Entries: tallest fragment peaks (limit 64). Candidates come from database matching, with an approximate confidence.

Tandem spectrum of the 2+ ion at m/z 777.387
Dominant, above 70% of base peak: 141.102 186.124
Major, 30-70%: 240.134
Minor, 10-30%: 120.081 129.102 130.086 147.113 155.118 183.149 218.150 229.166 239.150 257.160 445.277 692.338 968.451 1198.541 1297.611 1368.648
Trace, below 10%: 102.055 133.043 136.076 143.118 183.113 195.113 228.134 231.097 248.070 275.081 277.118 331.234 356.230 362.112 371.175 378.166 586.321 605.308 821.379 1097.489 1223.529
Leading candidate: (cam)-KAVTEFESC(cam)NLAK (medium) or K(cam)AVTEFESC(cam)NLAK (very low)
Positional isomers that this scan does not fully resolve.
Protein: Transferrin (O97966); Protein's organism: Equus caballus; Measured neutral mass: 1552.759 Da
Matched peaks for the leading candidate: 147.11 y1; 218.15 y2; 331.23 y3; 445.28 y4; 605.31 y5; 692.34 y6; 821.38 y7; 968.45 y8; 1097.49 y9; 1198.54 y10; 1297.61 y11; 1368.65 y12; 186.12 b1; 257.16 b2; 356.23 b3; 586.32 b5; 1223.53 b10; 129.10 y1-H2O; 130.09 y1-NH3; 239.15 b2-H2O; 240.13 b2-NH3; 229.17 a2; 228.13 internal NL; 231.10 internal TE; 248.07 internal SC(cam); 275.08 internal C(cam)N; 277.12 internal EF; 362.11 internal SC(cam)N; 378.17 internal TEF; 102.06 Imm-E; 120.08 Imm-F; 133.04 Imm-C(cam)

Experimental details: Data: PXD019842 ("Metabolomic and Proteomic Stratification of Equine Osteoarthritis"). The sample is from Equus caballus. Experimental condition: material: synovial fluid; extract: native (no depletion). Proteins were digested with trypsin. The spectra were recorded on Q Exactive.